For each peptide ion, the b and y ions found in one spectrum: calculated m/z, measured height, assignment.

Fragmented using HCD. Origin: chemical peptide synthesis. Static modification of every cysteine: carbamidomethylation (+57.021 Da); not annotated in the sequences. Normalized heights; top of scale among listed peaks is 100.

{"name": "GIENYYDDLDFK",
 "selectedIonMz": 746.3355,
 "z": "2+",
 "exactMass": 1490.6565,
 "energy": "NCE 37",
 "mz": [147.113,171.113,294.181,300.155,409.208,414.198,522.292,577.262,637.319,752.346,915.409,1078.473,1192.516,1321.558],
 "I": [33,46,100,7,43,1,27,4,30,39,42,14,6,3],
 "annotation": ["y1","b2","y2","b3","y3","b4","y4","b5","y5","y6","y7","y8","y9","y10"]}

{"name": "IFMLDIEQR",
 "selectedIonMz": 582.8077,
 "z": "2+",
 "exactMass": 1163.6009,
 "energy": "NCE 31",
 "mz": [175.119,261.160,303.178,392.200,432.220,452.731,526.266,545.304,620.311,660.331,773.415,904.456,1051.524],
 "I": [5,51,11,9,7,2,2,21,2,44,52,100,24],
 "annotation": ["y1","b2","y2","b3","y3","y7^2","y8^2","y4","b5","y5","y6","y7","y8"]}

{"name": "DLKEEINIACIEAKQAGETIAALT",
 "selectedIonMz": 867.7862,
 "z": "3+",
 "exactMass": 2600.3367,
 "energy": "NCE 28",
 "mz": [229.118,233.150,357.213,478.258,513.777,615.298,728.383,842.425,878.451,913.969,942.480,955.509,1007.002,1026.547,1057.525,1114.067,1149.586,1185.104,1186.577],
 "I": [11,33,11,13,10,10,18,13,13,33,11,11,52,10,100,18,13,23,15],
 "annotation": ["b2","y2","b3","b8^2","b9^2","b5","b6","b7","b15^2","b16^2","b17^2","b8","b18^2","b9","b19^2","b20^2","b21^2","b22^2","b10"]}

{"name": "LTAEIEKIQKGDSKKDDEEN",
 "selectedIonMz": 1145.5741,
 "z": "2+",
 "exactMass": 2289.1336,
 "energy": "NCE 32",
 "mz": [215.139,262.103,286.176,415.219,528.303,657.345,749.295,771.430,785.440,817.405,835.478,877.390,881.926,892.991,898.524,938.468,950.505,964.422,1015.026,1026.583,1038.508,1079.547,1089.032,1154.678,1264.565,1326.726,1392.624,1505.708,1541.853,1633.803,1762.845],
 "I": [19,5,5,100,26,26,40,6,27,8,33,14,8,27,71,18,57,45,36,29,21,70,26,16,35,29,14,24,8,9,9],
 "annotation": ["b2","y2","b3","b4","b5","b6","y6","b14^2","b7","y14^2","b15^2","y7","y15^2","b16^2","b8","y16^2","b17^2","y8","b18^2","b9","y18^2","b19^2","y19^2","b10","y11","b12","y12","y13","b14","y14","y15"]}

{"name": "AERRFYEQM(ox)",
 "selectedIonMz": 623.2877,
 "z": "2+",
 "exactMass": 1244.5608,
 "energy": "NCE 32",
 "mz": [166.053,201.087,257.148,294.112,330.682,357.188,412.214,476.735,513.289,523.248,540.765,586.218,660.358,952.464,1080.522],
 "I": [36,6,5,10,5,7,8,100,6,56,59,3,3,6,5],
 "annotation": ["y1","b2","b4^2","y2","b5^2","b3","b6^2","b7^2","b4","y7^2","b8^2","y4","b5","b7","b8"]}

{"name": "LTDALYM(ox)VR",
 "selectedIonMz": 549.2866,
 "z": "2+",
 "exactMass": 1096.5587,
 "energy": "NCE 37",
 "mz": [175.119,215.139,274.187,330.166,401.203,421.223,584.286,697.370,768.407,883.434,984.482],
 "I": [38,49,18,36,18,26,100,51,69,90,36],
 "annotation": ["y1","b2","y2","b3","b4","y3","y4","y5","y6","y7","y8"]}

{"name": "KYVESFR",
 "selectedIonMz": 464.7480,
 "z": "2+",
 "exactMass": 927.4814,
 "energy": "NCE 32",
 "mz": [175.119,292.166,322.187,409.219,538.262,637.330,800.394],
 "I": [9,5,2,16,27,83,100],
 "annotation": ["y1","b2","y2","y3","y4","y5","y6"]}

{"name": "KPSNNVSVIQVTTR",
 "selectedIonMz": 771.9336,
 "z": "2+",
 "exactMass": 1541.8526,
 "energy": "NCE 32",
 "mz": [175.119,226.155,313.187,377.214,476.283,541.273,604.341,640.341,659.360,707.886,717.425,816.494,826.442,903.526,939.526,1002.594,1067.584,1116.637,1230.680,1317.712,1414.765],
 "I": [15,42,4,15,8,4,19,15,4,42,31,19,8,100,8,27,4,23,23,54,42],
 "annotation": ["y1","b2","b3","y3","y4","b5","y5","b6","y12^2","y13^2","y6","y7","b8","y8","b9","y9","b10","y10","y11","y12","y13"]}

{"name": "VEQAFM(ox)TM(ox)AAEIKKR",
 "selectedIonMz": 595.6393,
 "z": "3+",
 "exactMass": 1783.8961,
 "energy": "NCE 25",
 "mz": [175.119,229.118,272.700,303.214,357.177,408.259,428.214,431.309,481.776,532.300,544.393,575.282,605.818,673.436,679.352,714.871,744.473,778.900,815.510,843.421,1063.593],
 "I": [4,59,1,2,22,2,9,3,3,12,2,2,22,2,51,74,2,100,3,19,1],
 "annotation": ["y1","b2","y4^2","y2","b3","y7^2","b4","y3","y8^2","y9^2","y4","b5","y10^2","y5","y11^2","y12^2","y6","y13^2","y7","y14^2","y9"]}

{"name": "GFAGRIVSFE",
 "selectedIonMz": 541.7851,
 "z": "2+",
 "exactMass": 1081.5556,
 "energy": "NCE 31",
 "mz": [148.060,205.097,276.134,295.129,382.161,489.257,602.341,701.409,750.414,788.441,807.436,878.473,935.510],
 "I": [63,39,3,39,7,14,11,52,3,53,38,100,29],
 "annotation": ["y1","b2","b3","y2","y3","b5","b6","b7","y6","b8","y7","y8","b9"]}

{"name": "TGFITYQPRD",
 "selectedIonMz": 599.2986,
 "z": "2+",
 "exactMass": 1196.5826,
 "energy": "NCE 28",
 "mz": [134.045,159.076,290.146,306.145,387.199,390.188,419.229,446.730,515.257,520.277,678.321,779.368,811.398,892.452,1039.521,1096.542],
 "I": [6,7,1,61,25,1,7,4,16,9,36,100,2,45,4,3],
 "annotation": ["y1","b2","y2","b3","y3","y6^2","b4","y7^2","y4","b5","y5","y6","b7","y7","y8","y9"]}

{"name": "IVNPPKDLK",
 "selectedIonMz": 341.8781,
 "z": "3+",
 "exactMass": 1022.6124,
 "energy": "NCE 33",
 "mz": [147.113,213.160,260.197,300.689,327.203,349.216,375.224,406.237,503.319,600.372,697.424,811.467],
 "I": [31,5,55,5,1,35,18,2,10,67,100,4],
 "annotation": ["y1","b2","y2","y5^2","b3","y6^2","y3","y7^2","y4","y5","y6","y7"]}

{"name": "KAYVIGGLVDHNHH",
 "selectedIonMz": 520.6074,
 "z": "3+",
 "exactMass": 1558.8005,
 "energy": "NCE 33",
 "mz": [156.077,200.139,272.622,288.181,293.136,316.692,330.136,363.203,379.670,407.179,436.212,462.271,464.723,493.234,544.237,549.776,575.355,577.322,599.310,632.377,634.343,659.264,680.841,689.398,702.873,716.360,758.333,871.417,928.438,985.460,1016.578,1098.544,1267.679],
 "I": [100,12,13,2,11,4,7,7,8,17,3,16,6,22,20,26,7,3,9,2,3,28,8,22,3,8,15,2,6,24,3,10,2],
 "annotation": ["y1","b2","y4^2","b5^2","y2","b6^2","y5^2","b3","y6^2","y3","y7^2","b4","y8^2","y9^2","y4","y10^2","b5","b11^2","y11^2","b6","b12^2","y5","y12^2","b7","b13^2","y13^2","y6","y7","y8","y9","b10","y10","b12"]}